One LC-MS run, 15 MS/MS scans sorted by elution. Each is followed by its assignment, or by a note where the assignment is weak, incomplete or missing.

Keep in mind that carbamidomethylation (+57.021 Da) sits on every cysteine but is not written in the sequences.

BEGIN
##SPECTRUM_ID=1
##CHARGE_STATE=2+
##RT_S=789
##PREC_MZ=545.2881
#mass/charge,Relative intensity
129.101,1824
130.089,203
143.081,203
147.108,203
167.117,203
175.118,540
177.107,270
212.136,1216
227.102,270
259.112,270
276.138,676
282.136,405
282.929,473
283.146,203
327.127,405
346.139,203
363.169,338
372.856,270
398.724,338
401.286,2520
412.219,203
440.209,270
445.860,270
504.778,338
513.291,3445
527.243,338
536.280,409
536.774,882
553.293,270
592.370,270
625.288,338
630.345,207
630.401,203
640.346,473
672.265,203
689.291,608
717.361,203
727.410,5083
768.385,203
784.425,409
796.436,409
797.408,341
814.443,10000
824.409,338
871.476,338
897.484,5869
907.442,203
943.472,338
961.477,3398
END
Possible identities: {"KM(ox)SPNDILR": "99%"}
Monoisotopic mass: 1088.5648 Da
Precursor error: -2.9 ppm
Bonds covered: 5 of 8
Order not shown by the fragments: P4-D6
Peak annotations:
814.443  y7
727.410  y6
513.291  p-CH4SO++
961.477  y8
401.286  y3
536.774  p-NH3++
276.138  b2
689.291  b6
175.118  y1
796.436  y7-H2O
536.280  p-H2O++
327.127  int. PND
797.408  y7-NH3
363.169  b3
943.472  y8-H2O
259.112  b2-NH3
553.293  int. PNDIL
346.139  b3-NH3
672.265  b6-NH3

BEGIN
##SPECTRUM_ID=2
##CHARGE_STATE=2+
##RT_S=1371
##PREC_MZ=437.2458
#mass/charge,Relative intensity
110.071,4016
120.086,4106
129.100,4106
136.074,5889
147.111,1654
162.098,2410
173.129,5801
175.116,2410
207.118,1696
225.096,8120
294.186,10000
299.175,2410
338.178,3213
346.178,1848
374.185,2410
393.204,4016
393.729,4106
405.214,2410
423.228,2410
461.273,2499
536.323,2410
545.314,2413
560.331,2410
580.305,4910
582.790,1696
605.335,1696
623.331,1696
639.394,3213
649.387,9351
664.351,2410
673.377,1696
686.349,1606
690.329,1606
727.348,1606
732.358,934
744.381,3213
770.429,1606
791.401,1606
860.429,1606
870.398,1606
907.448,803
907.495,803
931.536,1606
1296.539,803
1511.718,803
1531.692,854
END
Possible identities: {"SHLLEFK": "99%"}
Monoisotopic mass: 872.4756 Da
Precursor error: +1.7 ppm
Bonds covered: 6 of 6
Protein's organism: Cyprinus carpio
Order not shown by the fragments: none
Peak annotations:
294.186  y2
649.387  y5
225.096  b2
580.305  b5
129.100  y1-H2O
393.729  y6++
110.071  imm H
338.178  b3
405.214  y3-H2O
423.228  y3
147.111  y1

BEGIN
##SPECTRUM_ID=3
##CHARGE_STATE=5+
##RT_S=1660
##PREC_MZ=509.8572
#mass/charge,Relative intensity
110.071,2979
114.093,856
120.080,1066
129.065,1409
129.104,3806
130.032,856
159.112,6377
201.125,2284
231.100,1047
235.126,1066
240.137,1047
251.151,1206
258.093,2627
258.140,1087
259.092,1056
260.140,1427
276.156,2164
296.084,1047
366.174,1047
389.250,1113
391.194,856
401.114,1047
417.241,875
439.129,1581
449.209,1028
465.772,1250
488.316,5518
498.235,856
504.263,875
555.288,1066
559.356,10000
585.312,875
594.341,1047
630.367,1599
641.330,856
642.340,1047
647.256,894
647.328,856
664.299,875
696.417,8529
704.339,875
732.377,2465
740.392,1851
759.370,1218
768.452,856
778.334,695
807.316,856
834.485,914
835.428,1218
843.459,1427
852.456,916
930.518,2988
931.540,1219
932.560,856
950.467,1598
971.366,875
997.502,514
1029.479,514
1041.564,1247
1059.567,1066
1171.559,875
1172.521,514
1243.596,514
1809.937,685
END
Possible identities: {"SVEEYKDCYLAKEPHHAVITR": "90%"}
Monoisotopic mass: 2544.2431 Da
Precursor error: +2.6 ppm
Bonds covered: 9 of 20
Order not shown by the fragments: S1-K6, D7-A11, I19-R21
Peak annotations:
559.356  y5
696.417  y6
159.112  a2
488.316  y4
930.518  y8
110.071  imm H
439.129  int. DCY
465.772  y8++
1041.564  y9-H2O
389.250  y3
1059.567  y9
259.092  int. EE
594.341  y10++
231.100  int. EE-CO
417.241  y7++
1171.559  y19-NH3++
1809.937  y15
1029.479  b17++

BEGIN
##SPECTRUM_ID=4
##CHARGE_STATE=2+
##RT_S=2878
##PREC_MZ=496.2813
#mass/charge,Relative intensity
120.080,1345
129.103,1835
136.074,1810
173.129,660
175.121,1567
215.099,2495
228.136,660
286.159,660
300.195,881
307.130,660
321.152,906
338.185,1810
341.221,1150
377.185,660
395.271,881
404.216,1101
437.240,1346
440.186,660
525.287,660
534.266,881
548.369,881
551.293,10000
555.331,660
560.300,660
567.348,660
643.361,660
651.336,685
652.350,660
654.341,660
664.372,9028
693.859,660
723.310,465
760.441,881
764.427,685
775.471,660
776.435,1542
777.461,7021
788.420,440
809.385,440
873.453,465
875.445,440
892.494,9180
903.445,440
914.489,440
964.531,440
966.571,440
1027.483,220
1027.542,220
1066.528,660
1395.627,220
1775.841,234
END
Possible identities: {"VDLLNVYR": "99%"}
Monoisotopic mass: 990.5498 Da
Precursor error: -1.8 ppm
Bonds covered: 6 of 7
Order not shown by the fragments: N5-V6
Peak annotations:
551.293  y4
892.494  y7
664.372  y5
777.461  y6
215.099  b2
136.074  imm Y
338.185  y2
175.121  y1
321.152  y2-NH3
300.195  a3
534.266  y4-NH3
760.441  y6-NH3
228.136  int. LN
377.185  int. NVY
875.445  y7-NH3

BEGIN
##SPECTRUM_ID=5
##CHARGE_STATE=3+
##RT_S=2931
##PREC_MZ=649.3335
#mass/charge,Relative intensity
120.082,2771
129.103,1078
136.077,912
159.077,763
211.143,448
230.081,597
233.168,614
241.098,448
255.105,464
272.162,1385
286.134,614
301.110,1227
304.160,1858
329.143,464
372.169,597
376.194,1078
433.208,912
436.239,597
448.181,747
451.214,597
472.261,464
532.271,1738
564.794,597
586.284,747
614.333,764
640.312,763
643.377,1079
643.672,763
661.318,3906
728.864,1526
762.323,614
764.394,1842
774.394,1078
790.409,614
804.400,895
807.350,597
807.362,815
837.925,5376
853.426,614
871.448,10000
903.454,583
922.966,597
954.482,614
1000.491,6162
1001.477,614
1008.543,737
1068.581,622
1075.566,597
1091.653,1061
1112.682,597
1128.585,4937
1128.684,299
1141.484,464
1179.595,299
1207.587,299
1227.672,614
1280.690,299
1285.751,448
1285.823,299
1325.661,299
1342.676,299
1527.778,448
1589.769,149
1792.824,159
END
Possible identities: {"TGIFANDVKEPIEVEER": "99%"}
Monoisotopic mass: 1944.9793 Da
Precursor error: -0.3 ppm
Bonds covered: 15 of 16
Order not shown by the fragments: E16-R17
Peak annotations:
871.448  y7
1000.491  y8
837.925  y14++
1128.585  y9
661.318  y5
120.082  imm F
304.160  y2
764.394  y13++
532.271  y4
728.864  y12++
272.162  b3
774.394  y6
433.208  y3
614.333  y10++
159.077  b2
448.181  int. FAND
853.426  y7-H2O
1227.672  y10
564.794  y9++
922.966  y16++
329.143  int. NDV
472.261  b5-H2O
211.143  int. PI
1527.778  y13
1325.661  y11-NH3
1342.676  y11

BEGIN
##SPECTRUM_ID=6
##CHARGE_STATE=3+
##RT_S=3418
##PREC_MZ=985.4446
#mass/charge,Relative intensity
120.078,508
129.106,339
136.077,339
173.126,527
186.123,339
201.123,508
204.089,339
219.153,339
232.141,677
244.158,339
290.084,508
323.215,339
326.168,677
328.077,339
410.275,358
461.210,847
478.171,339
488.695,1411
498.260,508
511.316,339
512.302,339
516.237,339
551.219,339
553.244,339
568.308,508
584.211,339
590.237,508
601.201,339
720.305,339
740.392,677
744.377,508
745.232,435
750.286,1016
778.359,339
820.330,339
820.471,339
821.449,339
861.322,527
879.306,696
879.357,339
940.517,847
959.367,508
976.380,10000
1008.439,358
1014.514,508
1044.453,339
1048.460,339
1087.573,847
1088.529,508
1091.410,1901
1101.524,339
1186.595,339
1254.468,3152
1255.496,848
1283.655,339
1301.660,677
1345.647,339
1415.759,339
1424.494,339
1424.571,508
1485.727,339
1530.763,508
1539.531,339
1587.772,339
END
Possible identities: {"SIGGKPVETAFVDNDGIYDPECENDGR": "65%", "SLGGKPVETAFVDNDGIYDPECENDGR": "10%", "SIGGKPVETAFVDNDGLYDPECENDGR": "10%"}
Peak annotations (best match):
976.380  y8
1254.468  y10
1091.410  y9
488.695  y8++
750.286  y6
461.210  y4
940.517  b10
1087.573  b11
232.141  y2
1301.660  b13
173.126  a2
861.322  y7-H2O
120.078  imm F
201.123  b2
959.367  y8-NH3
1424.571  y12
1530.763  b15
136.077  imm Y
186.123  int. GK
1283.655  b13-H2O
1587.772  b16

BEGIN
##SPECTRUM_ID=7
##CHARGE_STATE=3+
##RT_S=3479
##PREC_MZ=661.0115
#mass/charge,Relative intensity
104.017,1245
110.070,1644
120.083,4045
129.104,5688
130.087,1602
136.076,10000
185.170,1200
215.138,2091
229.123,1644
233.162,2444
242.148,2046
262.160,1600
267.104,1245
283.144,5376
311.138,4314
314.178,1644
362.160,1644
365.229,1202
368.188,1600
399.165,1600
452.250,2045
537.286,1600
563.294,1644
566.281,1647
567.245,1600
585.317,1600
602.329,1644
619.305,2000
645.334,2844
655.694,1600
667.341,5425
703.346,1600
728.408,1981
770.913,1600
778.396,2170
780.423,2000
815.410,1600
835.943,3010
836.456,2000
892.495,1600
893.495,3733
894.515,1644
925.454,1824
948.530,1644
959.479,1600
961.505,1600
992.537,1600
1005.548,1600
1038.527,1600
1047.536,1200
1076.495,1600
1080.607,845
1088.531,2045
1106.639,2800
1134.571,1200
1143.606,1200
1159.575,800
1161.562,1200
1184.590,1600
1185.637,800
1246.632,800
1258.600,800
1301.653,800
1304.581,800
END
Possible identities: {"YFIEQGHNVLLSQSFAK": "65%", "YFLEQGHNVLLSQSFAK": "25%"}
Peak annotations (best match):
136.076  imm Y
667.341  y6
283.144  a2
311.138  b2
120.083  imm F
893.495  y8
835.943  y15++
452.250  y4
780.423  y7
110.070  imm H
130.087  y1-NH3

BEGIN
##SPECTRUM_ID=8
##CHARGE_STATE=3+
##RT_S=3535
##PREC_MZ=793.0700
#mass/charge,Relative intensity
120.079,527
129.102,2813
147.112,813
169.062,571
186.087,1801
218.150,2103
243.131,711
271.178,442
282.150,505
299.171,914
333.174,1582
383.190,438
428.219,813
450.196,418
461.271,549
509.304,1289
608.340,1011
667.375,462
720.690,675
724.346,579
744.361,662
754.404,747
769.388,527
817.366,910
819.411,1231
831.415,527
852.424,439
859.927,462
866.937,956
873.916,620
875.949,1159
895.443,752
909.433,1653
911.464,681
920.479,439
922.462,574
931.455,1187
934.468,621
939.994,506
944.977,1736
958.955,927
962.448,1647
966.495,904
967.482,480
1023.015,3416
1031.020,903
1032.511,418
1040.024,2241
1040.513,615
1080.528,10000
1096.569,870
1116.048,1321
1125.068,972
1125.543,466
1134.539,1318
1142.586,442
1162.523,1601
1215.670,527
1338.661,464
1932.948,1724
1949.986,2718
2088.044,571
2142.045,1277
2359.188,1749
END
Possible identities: {"ANLSDQILQVQCKYQGQANAK": "90%"}
Monoisotopic mass: 2376.1856 Da
Precursor error: +1.1 ppm
Bonds covered: 7 of 20
Order not shown by the fragments: S4-Y14, G16-N19
Peak annotations:
1080.528  b19++
129.102  y1-H2O
1040.024  y18++
218.150  y2
186.087  b2
1116.048  b20++
2142.045  b19-H2O
299.171  b3
966.495  b9-NH3
1031.020  y18-H2O++
1096.569  y19++
147.112  y1
895.443  b15++
169.062  b2-NH3
769.388  y20+++
831.415  b14++
282.150  b3-NH3
271.178  a3

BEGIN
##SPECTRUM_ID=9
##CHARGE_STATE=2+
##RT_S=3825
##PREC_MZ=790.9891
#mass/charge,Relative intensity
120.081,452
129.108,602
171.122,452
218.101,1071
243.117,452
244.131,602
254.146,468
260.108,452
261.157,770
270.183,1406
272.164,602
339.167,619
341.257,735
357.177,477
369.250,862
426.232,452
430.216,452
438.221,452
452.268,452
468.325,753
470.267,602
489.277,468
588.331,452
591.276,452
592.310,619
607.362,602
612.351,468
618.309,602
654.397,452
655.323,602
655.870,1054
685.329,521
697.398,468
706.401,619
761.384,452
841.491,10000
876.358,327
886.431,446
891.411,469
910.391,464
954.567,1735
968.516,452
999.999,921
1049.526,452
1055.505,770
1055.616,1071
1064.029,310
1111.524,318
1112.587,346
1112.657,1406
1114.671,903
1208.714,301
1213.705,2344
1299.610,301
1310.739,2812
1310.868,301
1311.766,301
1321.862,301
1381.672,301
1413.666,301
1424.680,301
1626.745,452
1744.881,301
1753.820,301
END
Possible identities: {"VGLVVVDKAVQVLNK": "90%"}
Monoisotopic mass: 1579.9661 Da
Precursor error: -1.6 ppm
Bonds covered: 4 of 14
Order not shown by the fragments: V1-L3, V6-L13, N14-K15
Peak annotations:
270.183  b3
369.250  b4
261.157  y2
468.325  b5
341.257  a4
244.131  y2-NH3

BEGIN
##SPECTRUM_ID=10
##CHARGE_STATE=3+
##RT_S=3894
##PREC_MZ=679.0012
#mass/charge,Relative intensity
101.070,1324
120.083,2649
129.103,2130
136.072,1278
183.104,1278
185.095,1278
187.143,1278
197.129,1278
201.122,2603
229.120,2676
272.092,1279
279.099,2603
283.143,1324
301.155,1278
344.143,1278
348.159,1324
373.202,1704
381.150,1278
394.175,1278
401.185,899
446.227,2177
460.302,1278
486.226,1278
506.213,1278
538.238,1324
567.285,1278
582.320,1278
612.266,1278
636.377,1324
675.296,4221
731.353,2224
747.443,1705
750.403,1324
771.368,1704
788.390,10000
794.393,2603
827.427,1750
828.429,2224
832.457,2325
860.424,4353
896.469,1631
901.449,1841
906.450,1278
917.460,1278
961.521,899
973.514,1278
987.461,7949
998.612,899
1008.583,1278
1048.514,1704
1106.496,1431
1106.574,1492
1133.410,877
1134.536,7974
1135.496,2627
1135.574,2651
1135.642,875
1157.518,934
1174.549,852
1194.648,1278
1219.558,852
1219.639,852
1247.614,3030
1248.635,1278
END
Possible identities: {"DLLVRDDCFILDNGANGK": "90%"}
Monoisotopic mass: 2033.9840 Da
Precursor error: -1.1 ppm
Bonds covered: 6 of 17
Order not shown by the fragments: D1-L2, L3-D7, D12-K18
Peak annotations:
788.390  y8
1134.536  b9
987.461  b8
675.296  y7
1247.614  b10
229.120  b2
120.083  imm F
201.122  a2
129.103  y1-H2O
827.427  b7
771.368  y8-NH3
301.155  y3-NH3

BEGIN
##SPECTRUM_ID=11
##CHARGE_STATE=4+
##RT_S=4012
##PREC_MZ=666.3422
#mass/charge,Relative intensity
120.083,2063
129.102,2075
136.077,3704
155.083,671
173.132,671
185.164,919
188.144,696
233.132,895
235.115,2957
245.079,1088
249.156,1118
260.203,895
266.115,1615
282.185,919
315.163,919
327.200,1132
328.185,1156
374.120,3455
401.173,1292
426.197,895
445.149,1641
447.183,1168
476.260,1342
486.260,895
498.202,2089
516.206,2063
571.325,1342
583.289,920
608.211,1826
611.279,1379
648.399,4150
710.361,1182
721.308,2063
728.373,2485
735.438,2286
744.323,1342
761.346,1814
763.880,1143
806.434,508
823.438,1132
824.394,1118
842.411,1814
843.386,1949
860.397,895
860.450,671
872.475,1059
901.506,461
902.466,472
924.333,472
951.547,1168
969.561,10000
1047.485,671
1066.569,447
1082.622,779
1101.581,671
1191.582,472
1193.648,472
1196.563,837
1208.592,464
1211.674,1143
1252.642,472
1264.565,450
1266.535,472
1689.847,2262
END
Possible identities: {"EGPYSINVLYADEEIPHSPYKLK": "90%"}
Monoisotopic mass: 2661.3326 Da
Precursor error: +2.6 ppm
Bonds covered: 9 of 22
Order not shown by the fragments: E1-Y4, S5-N7, V8-L9, Y10-A11, D12-E13, P16-H17, P19-K23
Peak annotations:
969.561  y8
648.399  y5
136.077  imm Y
374.120  int. DEE
728.373  y12++
735.438  y6
1689.847  y14
129.102  y1-H2O
516.206  b5-H2O
843.386  b8-NH3
761.346  b7
842.411  b8-H2O
266.115  b3-H2O
744.323  b7-NH3
710.361  int. PHSPYK
447.183  b4
951.547  y8-H2O
1211.674  y10
327.200  int. INV
315.163  int. SIN
1082.622  y9
1047.485  b19-H2O++
1193.648  y10-H2O

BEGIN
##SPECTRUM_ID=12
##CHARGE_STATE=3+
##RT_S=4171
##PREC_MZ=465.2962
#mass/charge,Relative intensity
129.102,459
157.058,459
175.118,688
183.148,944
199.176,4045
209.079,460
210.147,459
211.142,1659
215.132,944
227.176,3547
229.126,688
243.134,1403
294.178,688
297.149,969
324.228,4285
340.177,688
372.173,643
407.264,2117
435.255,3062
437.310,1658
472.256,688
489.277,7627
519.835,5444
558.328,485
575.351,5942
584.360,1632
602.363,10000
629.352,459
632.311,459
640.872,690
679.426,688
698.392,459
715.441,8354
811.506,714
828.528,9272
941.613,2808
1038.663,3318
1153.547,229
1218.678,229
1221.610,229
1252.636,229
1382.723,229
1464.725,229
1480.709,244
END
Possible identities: {"LLEPLLLLGKER": "99%"}
Monoisotopic mass: 1392.8704 Da
Precursor error: -2.6 ppm
Bonds covered: 8 of 11
Order not shown by the fragments: G9-E11
Peak annotations:
602.363  y5
828.528  y7
715.441  y6
489.277  y4
575.351  y10-H2O++
519.835  y9++
324.228  int. PLL
227.176  b2
1038.663  y9
435.255  b4-H2O
941.613  y8
211.142  int. PL
437.310  int. PLLL
584.360  y10++
243.134  int. LE
183.148  int. PL-CO
811.506  y7-NH3
175.118  y1

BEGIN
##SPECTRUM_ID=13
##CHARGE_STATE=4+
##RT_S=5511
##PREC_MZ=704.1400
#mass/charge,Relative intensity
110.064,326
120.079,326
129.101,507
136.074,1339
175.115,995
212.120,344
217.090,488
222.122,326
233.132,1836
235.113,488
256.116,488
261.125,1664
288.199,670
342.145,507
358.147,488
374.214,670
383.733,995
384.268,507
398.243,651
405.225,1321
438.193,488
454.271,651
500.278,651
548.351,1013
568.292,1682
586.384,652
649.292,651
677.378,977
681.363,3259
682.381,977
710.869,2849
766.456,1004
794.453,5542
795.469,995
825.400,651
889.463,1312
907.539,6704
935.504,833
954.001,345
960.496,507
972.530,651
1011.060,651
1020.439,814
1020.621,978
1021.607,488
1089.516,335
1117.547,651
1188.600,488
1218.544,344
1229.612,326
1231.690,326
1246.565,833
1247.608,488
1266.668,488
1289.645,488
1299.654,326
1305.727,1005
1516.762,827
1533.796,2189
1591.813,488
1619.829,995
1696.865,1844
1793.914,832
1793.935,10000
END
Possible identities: {"LPLGHYIIIPYINTNREEEFLLR": "90%"}
Monoisotopic mass: 2812.5276 Da
Precursor error: +1.2 ppm
Bonds covered: 9 of 22
Order not shown by the fragments: L1-Y6, N13-E19, F20-L21, L22-R23
Peak annotations:
907.539  b8
794.453  b7
681.363  b6
710.869  y11++
1533.796  y12
1696.865  y13
261.125  int. PY
136.074  imm Y
405.225  int. PLGH
548.351  y4
766.456  a7
1020.621  b9
1793.914  y14
1516.762  y12-NH3
288.199  y2
454.271  b8++
358.147  int. GHY
1188.600  y9-NH3
1289.645  y10-NH3
954.001  y15++
120.079  imm F

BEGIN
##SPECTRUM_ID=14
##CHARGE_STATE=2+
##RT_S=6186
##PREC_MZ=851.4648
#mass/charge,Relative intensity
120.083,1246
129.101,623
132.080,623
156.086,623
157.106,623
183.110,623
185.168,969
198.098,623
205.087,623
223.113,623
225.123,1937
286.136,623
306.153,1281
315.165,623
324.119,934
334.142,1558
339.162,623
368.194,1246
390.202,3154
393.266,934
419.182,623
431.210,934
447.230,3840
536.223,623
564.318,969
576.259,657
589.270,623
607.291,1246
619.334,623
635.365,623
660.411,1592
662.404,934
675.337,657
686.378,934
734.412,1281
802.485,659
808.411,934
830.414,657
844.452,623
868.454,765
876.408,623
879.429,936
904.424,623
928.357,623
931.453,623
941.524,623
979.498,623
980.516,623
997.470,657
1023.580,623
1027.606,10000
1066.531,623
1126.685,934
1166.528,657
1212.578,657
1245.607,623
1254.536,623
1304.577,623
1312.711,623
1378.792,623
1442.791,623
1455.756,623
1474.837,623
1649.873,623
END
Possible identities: {"(ac)-SIFGEVPQAAPVAVFK": "90%"}
Monoisotopic mass: 1700.9138 Da
Precursor error: +0.8 ppm
Bonds covered: 6 of 15
Order not shown by the fragments: S1-F3, P7-Q8, P11-K16
Peak annotations:
1027.606  y10
447.230  b4
390.202  b3
225.123  b2-H2O
660.411  y6
334.142  int. FGE
120.083  imm F
368.194  int. PQAA
564.318  int. PQAAPV
802.485  y8
576.259  b5
675.337  b6
129.101  y1-H2O
1312.711  y13
1442.791  y14-NH3

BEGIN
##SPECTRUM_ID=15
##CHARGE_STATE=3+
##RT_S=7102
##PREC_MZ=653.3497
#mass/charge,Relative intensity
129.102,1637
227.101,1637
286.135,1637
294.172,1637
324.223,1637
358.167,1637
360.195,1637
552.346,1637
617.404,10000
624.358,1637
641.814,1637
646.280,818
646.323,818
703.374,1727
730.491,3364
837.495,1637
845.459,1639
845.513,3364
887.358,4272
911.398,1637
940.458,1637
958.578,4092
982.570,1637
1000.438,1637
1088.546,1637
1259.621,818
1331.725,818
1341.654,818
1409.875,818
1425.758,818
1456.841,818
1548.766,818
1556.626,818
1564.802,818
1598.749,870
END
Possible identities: {"ELGLDDEDIIDLPILFK": "90%"}
Monoisotopic mass: 1957.0296 Da
Precursor error: -1.2 ppm
Bonds covered: 5 of 16
Order not shown by the fragments: E1-D8, P13-K17
Peak annotations:
617.404  y5
887.358  b8
730.491  y6
845.513  y7
129.102  y1-H2O
1000.438  b9
1341.654  b12

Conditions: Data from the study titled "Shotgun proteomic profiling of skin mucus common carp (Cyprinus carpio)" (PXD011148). The specimen is from Cyprinus carpio. Protease used: trypsin. The spectra were recorded on TripleTOF 5600.